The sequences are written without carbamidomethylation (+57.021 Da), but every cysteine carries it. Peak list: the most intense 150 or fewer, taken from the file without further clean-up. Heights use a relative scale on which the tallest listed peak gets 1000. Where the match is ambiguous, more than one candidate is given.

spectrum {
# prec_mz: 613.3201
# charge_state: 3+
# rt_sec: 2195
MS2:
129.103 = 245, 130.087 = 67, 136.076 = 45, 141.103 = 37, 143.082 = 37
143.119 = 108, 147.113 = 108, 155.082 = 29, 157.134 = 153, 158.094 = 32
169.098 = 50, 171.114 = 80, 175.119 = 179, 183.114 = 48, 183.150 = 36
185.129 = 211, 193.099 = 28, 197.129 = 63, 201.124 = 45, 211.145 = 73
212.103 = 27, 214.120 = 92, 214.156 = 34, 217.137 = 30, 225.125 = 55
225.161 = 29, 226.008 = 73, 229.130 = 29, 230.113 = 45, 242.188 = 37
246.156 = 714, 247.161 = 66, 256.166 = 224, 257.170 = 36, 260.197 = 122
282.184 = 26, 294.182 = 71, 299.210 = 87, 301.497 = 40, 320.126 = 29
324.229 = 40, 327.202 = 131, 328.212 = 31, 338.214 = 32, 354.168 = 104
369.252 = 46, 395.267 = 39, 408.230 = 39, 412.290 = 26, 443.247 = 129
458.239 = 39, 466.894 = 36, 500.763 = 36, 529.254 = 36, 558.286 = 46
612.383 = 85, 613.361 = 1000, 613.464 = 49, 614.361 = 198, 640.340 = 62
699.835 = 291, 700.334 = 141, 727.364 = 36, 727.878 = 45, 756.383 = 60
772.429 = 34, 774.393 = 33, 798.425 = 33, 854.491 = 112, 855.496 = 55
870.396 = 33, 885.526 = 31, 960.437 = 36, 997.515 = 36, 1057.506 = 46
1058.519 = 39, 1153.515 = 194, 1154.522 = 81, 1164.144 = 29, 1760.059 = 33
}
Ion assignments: y1 +R 175.119, y2 +A 246.156, y4 +PD 458.239, y8++ 443.247, y9++ +D 500.763, y13++ 699.835, y14++ +L 756.383, b2 +LA 185.129, b3 +A 256.166, b4 +A 327.202, y1-NH3 158.094, y2-NH3 229.130, a2 157.134, a4 299.210, internal PA-CO 141.103, internal AA 143.082, internal PA 169.098, internal LP-CO 183.150, internal LP 211.145, internal AAA 214.120, y2 isotope 247.161, b3 isotope 257.170, y13++ isotope 700.334
Possible identities: {"LAAALPADDDGTLRPDAR": "almost certain, 99%"}
Chemical formula: C77H128N24O28; Error: +3.0 ppm; Matched intensity: 40%; Cleavages seen: 9 of 17; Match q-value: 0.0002; Species: Streptomyces peucetius; Residues the ladder does not order: L1-A2, P6-D9, G11-R14, P15-D16

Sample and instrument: The sample was prepared from Streptomyces peucetius subsp. caesius. Peptides were produced with trypsin as the protease. Spectra from Q Exactive HF, fragmentation method HCD.